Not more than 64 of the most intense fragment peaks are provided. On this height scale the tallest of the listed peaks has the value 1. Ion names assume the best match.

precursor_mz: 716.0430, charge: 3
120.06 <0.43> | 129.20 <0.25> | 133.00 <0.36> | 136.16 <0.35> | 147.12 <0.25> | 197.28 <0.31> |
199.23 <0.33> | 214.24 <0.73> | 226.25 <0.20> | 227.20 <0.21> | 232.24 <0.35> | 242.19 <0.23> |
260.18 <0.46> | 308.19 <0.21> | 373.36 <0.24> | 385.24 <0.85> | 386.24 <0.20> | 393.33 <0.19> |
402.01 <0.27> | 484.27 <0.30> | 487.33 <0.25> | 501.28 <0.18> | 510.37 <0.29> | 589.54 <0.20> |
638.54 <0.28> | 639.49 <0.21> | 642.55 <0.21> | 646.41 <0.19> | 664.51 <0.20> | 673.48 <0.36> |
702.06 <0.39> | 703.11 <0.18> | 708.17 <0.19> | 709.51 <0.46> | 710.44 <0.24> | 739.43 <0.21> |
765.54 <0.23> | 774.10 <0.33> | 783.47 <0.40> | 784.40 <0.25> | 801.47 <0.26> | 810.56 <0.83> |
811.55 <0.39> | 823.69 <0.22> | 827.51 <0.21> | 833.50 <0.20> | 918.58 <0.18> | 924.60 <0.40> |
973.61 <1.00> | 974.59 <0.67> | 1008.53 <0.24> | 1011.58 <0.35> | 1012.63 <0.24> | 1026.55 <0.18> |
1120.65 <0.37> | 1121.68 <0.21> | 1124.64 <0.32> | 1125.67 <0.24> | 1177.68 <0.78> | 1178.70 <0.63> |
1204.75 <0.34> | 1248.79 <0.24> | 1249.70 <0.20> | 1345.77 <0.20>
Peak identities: y8 = 973.61 | b3-NH3 = 385.24 | y7 = 810.56 | y10 = 1177.68 | a2 = 214.24 | y8 isotope = 974.59 | y10 isotope = 1178.70 | y6 = 709.51 | y2 = 260.18 | Imm-F = 120.06 | b8-H2O = 783.47 | y7 isotope = 811.55 | y13(2+) = 702.06 | y9 = 1120.65 | y12(2+) = 673.48 | Imm-Y = 136.16 | y15(2+) = 774.10 | b4-NH3 = 484.27 | y4 = 510.37 | y5 = 638.54 | b8 = 801.47 | y8(2+) = 487.33 | y1 = 147.12 | y1-H2O = 129.20 | b11-H2O = 1008.53 | y11 = 1248.79 | y3 = 373.36 | y6 isotope = 710.44 | b2 = 242.19 | y16(2+) = 823.69 | y9 isotope = 1121.68 | y12 = 1345.77 | y12-H2O(2+) = 664.51 | y11 isotope = 1249.70 | y10(2+) = 589.54 | b3-NH3 isotope = 386.24 | y10(3+) = 393.33 | b4 = 501.28 | b11 = 1026.55
Candidate sequences:
1) QIC(cam)VVGSGPAGFYTAQHLLK, probability 0.99
Modifications: carbamidomethylation on C3
Formula: C97H152N26O27S
Precursor error: +1.4 ppm
Intensity explained: 69%
Cleavages seen: 16 of 19
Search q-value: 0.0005
Protein: NADPH:adrenodoxin oxidoreductase, mitochondrial (FDXR, P22570)
Species: Homo sapiens
Observed mass: 2145.107 Da
Termini: one end was not made by the enzyme
Order not shown by the fragments: Q1-I2, C3-V4, G6-S7

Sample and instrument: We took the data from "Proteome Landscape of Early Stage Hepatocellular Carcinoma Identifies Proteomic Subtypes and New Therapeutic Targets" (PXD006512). Derived from Homo sapiens. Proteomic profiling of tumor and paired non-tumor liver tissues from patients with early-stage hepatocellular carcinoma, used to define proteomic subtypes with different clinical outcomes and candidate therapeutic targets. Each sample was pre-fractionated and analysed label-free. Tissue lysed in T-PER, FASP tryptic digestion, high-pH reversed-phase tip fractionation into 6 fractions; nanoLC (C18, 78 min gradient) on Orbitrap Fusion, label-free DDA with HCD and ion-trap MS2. The proteins had been digested by trypsin. Mass spectrometer: Orbitrap Fusion. Fragmentation method: HCD. Low-resolution MS/MS; allow 0.5 m/z on fragment masses.